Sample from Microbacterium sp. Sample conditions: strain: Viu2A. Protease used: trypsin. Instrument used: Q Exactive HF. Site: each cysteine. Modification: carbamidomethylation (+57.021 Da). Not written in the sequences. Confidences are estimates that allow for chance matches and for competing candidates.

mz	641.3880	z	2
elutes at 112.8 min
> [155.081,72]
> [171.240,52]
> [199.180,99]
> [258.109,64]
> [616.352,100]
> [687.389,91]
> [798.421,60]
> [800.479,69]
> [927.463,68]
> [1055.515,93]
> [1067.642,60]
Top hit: ITGPLIAWALAR
Estimated confidence: 0.90
Mods: none
Precursor mass error: +0.7 ppm
Intensity explained: 39%
Backbone bonds with an ion: 4 of 11
Residues whose order the peaks leave open: I1-T2, G3-L5, W8-R12
Interpreted peaks: y5+ = 616.352, y6+ = 687.389, y7+ = 800.479, y10+ = 1067.642